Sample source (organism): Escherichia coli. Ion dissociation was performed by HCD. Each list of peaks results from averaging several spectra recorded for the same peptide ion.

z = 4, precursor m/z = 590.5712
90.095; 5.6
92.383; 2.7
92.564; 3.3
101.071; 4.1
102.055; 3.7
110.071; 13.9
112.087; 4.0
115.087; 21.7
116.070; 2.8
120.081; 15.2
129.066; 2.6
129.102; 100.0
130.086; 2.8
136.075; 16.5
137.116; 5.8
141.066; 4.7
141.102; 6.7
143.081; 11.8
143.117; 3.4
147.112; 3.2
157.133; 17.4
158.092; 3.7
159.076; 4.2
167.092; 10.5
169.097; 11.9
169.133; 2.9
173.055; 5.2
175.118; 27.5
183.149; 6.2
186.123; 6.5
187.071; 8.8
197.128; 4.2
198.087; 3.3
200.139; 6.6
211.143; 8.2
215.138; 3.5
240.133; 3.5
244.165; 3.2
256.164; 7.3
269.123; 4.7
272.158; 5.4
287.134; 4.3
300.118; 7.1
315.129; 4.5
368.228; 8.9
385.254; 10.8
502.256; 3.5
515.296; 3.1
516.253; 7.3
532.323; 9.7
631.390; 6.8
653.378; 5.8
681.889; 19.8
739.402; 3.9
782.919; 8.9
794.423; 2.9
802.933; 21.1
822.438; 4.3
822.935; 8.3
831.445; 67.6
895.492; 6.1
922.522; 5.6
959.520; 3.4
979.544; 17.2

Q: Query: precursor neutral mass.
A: 2358.256 Da. Working: subtract the proton mass 1.00728 from the m/z, then multiply by 4.

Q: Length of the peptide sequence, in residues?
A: The peptide has 22 residues.

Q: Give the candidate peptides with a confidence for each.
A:
* AAIADGAKPSDLNRPGH[Carbamidomethyl]VFPLR (confidence 90%)
* AAIADGAKPSD[Carbamidomethyl]LNRPGHVFPLR (confidence 10%)
The site of the modification is ambiguous.

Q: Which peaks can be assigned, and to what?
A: 175.118 = y1 +R | 385.254 = y3 +PL | 532.323 = y4 +F | 631.390 = y5 +V | 979.544 = y8 +PGH[Carbamidomethyl] | 681.889 = y11 2+ +LNR | 782.919 = y13 2+ +SD | 831.445 = y14 2+ +P | 895.492 = y15 2+ +K | 959.520 = y17 2+ +GA | 143.081 = b2 +AA | 256.164 = b3 +I | 158.092 = y1-NH3 | 368.228 = y3-NH3 | 515.296 = y4-NH3 | 822.438 = y14-H2O 2+ | 822.935 = y14-NH3 2+ | 115.087 = a2 | 101.071 = internal-GA-CO | 129.066 = internal-GA | 159.076 = internal-AD-CO | 173.055 = internal-DG | 183.149 = internal-PL-CO | 187.071 = internal-AD | 200.139 = internal-AK | 211.143 = internal-PL | 300.118 = internal-PSD | 315.129 = internal-ADGA | 110.071 = imm(H) | 112.087 = imm(R-NH3) | 120.081 = imm(F)

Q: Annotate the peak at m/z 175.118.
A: Peak m/z 175.118 -> y1: the last residue (R), charge 1+.

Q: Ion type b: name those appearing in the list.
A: b2 and b3.

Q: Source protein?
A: 3,4-dihydroxy-2-butanone 4-phosphate synthase (ribB, P0A7J0), residues 120 to 141.